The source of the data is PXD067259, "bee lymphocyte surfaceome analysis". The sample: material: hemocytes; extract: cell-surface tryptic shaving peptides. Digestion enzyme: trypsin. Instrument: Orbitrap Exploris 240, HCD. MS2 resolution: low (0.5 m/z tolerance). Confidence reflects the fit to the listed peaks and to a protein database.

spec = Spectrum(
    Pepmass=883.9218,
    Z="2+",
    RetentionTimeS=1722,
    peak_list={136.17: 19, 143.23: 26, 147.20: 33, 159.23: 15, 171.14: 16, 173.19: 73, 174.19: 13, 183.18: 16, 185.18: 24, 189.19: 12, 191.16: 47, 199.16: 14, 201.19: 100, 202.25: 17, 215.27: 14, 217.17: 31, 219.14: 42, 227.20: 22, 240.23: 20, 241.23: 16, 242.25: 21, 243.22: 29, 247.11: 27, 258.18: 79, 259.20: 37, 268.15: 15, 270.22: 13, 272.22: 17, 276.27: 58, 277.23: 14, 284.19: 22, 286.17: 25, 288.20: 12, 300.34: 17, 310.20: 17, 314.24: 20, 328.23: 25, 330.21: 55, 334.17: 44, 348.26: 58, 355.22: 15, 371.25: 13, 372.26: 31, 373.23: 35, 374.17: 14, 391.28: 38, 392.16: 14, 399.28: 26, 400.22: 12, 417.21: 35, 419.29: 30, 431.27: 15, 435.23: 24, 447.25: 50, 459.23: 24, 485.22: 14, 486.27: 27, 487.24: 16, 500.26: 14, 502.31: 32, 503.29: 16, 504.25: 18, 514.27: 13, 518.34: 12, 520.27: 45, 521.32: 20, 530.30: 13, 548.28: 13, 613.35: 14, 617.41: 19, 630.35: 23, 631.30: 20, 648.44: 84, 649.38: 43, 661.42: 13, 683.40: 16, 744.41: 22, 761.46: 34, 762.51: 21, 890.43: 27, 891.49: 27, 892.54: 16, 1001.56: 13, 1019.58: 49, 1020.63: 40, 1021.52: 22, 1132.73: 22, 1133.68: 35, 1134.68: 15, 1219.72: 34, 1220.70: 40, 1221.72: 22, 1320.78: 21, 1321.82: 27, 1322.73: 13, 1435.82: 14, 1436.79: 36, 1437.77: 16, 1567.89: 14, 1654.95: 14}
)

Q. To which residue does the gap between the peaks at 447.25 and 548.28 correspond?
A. That is a gap of 101.03, so it matches threonine (T) (residue mass 101.05).

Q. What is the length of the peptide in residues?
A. It has 15 residues.

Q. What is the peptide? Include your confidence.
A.
1. ISMDTSLEEIKEDEK - high, 99%

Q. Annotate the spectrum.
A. 147.20 = y1, 173.19 = a2, 183.18 = b2-H2O, 201.19 = b2, 258.18 = y2-H2O, 276.27 = y2, 314.24 = b3-H2O, 373.23 = y3-H2O, 391.28 = y3, 392.16 = y3 13C, 419.29 = a4, 447.25 = b4, 502.31 = y4-H2O, 520.27 = y4, 521.32 = y4 13C, 530.30 = b5-H2O, 548.28 = b5, 617.41 = b6-H2O, 630.35 = y5-H2O, 648.44 = y5, 649.38 = y5 13C, 761.46 = y6, 762.51 = y6 13C, 890.43 = y7, 1001.56 = y8-H2O, 1019.58 = y8, 1132.73 = y9, 1219.72 = y10, 1320.78 = y11, 1435.82 = y12

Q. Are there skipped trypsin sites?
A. Missed cleavages: 1; C-terminal to K11.